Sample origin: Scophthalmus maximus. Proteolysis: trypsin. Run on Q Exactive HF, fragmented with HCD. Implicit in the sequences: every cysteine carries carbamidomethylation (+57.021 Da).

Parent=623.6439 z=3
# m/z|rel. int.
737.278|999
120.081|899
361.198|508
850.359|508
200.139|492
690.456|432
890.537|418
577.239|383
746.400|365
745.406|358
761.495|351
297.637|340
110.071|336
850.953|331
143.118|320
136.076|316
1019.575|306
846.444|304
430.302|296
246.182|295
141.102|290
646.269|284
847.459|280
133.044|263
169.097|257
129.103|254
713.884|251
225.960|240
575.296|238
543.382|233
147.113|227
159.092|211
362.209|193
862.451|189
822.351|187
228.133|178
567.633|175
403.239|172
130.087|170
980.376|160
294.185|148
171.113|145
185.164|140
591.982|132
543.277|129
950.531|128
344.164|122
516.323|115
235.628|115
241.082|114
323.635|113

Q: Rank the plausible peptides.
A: REM(+15.99)SGCLEEAFLAIVK (almost certain)

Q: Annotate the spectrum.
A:
737.278 b6
120.081 F immonium
850.359 b7
690.456 y6
890.537 y8
577.239 b5
761.495 y7
1019.575 y9
430.302 y4
246.182 y2
133.044 C(cam) immonium
129.103 y1-H2O
543.382 y5
147.113 y1
130.087 y1-NH3

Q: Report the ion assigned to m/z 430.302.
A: The signal at m/z 430.302 is annotated y4: the last 4 residues (AIVK), charge 1+.

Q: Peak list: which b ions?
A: b5, b6 and b7.

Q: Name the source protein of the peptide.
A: Annexin (F2P81_015989, A0A6A4SKA7), residues 229 to 244 (shared; other genes: 2).